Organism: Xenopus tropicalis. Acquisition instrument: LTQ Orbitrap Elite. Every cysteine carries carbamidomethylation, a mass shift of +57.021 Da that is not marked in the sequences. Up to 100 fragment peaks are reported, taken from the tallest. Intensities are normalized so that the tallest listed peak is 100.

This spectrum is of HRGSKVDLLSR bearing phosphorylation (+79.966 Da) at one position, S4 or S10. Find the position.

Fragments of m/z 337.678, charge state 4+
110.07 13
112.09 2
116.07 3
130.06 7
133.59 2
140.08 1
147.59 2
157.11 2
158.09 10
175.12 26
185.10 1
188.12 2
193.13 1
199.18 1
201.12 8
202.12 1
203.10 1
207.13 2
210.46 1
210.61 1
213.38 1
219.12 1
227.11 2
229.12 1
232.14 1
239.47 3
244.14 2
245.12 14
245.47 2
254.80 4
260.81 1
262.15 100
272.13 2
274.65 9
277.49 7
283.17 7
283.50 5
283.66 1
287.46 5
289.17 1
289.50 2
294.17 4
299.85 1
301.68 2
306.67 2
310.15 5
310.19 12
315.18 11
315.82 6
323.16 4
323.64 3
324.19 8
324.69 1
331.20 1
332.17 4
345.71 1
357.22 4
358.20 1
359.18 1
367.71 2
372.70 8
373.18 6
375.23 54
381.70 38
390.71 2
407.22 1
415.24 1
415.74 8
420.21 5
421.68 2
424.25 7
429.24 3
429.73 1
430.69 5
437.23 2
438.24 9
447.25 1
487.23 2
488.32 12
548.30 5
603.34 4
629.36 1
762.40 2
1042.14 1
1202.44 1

There is a fit between y2 at 262.15, y3 at 375.23 and y4 at 488.32 and S4, and none between y2 at 262.15, y3 at 375.23 and y4 at 488.32 and S10. The position is S4, as in HRGS[Phospho]KVDLLSR.

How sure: 99%
Matched peaks:
- 110.07: immonium H
- 112.09: immonium R-NH3
- 147.59: b2^2
- 157.11: y1-H2O
- 158.09: y1-NH3
- 175.12: y1
- 188.12: y3^2
- 201.12: internal LS
- 210.61: b4-H3PO4^2
- 229.12: internal DL
- 244.14: y2-H2O
- 245.12: y2-NH3
- 262.15: y2
- 274.65: b5-H3PO4^2
- 287.46: b7^3
- 294.17: b2
- 323.64: b5^2
- 324.19: b6-H3PO4^2
- 324.69: b6-H3PO4^2 M+1
- 357.22: y3-H2O
- 358.20: y3-NH3
- 373.18: b6^2
- 375.23: y3
- 381.70: b7-H3PO4^2
- 420.21: b4-H3PO4
- 421.68: b7-H2O^2
- 430.69: b7^2
- 438.24: b8-H3PO4^2
- 487.23: b8^2
- 488.32: y4
- 548.30: b5-H3PO4
- 603.34: y5
- 762.40: b7-H3PO4